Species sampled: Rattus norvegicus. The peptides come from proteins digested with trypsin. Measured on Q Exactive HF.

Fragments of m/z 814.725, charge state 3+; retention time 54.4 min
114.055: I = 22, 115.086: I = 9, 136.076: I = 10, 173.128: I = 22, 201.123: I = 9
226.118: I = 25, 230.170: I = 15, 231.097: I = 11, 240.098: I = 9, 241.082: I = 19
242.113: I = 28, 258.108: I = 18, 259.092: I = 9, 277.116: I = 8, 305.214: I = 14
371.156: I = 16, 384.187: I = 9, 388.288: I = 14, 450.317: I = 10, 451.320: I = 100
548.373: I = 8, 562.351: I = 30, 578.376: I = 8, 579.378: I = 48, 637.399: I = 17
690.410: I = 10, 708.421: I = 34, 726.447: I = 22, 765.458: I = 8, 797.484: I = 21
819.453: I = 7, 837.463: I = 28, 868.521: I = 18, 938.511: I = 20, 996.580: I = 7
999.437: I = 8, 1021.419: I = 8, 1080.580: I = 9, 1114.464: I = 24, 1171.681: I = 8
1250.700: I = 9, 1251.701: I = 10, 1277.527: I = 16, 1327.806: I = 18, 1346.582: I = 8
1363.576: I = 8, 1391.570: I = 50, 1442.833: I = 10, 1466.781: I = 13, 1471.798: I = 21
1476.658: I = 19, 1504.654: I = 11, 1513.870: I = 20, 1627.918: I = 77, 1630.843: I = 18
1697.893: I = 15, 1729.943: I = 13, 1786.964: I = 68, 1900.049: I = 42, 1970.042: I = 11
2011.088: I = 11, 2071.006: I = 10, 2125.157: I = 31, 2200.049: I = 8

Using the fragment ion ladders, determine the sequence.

The 3+ precursor ion, m/z 814.725, has neutral mass 2441.153 Da.

y series read C-terminus first; origin at water plus a proton (19.018):
y1 451.320: +432.302 = K(+304.21)
y2 579.378: +128.058 = Q
y3 708.421: +129.043 = E
y4 837.463: +129.042 = E
y5 938.511: +101.048 = T
The last y ion falls 1503.65 short of MH+, which corresponds to a gap, not read here

b ladder, starting at 1.007 for a proton, read from the N-terminus:
b1 114.055: +113.048 = A with the terminal +42.01
b2 242.113: +128.058 = Q
b3 371.156: +129.043 = E
b(n) 999.437: +628.281 = a gap, not read here
b(n) 1114.464: +115.027 = D
b(n) 1277.527: +163.063 = Y
b(n) 1391.570: +114.043 = N
b(n) 1504.654: +113.084 = L/I

From these steps alone: [+42.0106]-AQE<gap 628.281>DYNLTEEQK[+304.2071]. Read L as L or I.

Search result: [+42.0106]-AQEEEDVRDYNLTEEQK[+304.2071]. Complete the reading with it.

628.281: EEDVR, 628.282 by calculation
Its calculated mass is 2441.152 Da, and the precursor gives 2441.153.

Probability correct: 99%
Fragment assignments: 451.32 [y1] | 1391.57 [b11] | 579.38 [y2] | 708.42 [y3] | 562.35 [y2-NH3] | 837.46 [y4] | 242.11 [b2] | 1114.46 [b9] | 114.06 [b1] | 938.51 [y5] | 1476.66 [a12] | 371.16 [b3] | 1277.53 [b10] | 305.21 [whole tag] | 1504.65 [b12] | 136.08 [immonium Y] | 690.41 [y3-H2O] | 999.44 [b8] | 1363.58 [a11] | 819.45 [y4-H2O]